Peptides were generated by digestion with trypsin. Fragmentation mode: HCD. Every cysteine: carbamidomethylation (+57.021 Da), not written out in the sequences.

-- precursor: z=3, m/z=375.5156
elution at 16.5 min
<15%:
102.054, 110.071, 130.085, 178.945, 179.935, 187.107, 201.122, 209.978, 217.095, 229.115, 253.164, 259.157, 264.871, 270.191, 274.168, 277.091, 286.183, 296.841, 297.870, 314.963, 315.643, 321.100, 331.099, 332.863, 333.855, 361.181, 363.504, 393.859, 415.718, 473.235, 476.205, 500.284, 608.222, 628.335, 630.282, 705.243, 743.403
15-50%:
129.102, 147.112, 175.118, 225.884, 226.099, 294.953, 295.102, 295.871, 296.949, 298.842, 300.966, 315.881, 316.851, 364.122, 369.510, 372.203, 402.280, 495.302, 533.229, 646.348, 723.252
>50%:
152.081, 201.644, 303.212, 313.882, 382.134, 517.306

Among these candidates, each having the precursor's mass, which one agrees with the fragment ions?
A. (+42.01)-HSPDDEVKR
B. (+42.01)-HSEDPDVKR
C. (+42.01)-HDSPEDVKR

C
Matched b and y ions stand at 7 for A, 9 for B and 15 for C.

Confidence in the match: near certain
Fragment assignments: b3 (382.134); y3++ (201.644); y4 (517.306); a1 (152.081); y2 (303.212); y1 (175.118); y3 (402.280); b6 (723.252); b3-H2O (364.122); prec-H2O+++ (369.510); y6++ (372.203); y5 (646.348); b2 (295.102); y4++ (259.157); Imm-E (102.054); b5 (608.222); Imm-H (110.071); y8++ (473.235); y6 (743.403); b6-H2O (705.243); b2-H2O (277.091); y7++ (415.718); y5-H2O (628.335); y4-NH3 (500.284); y2-NH3 (286.183)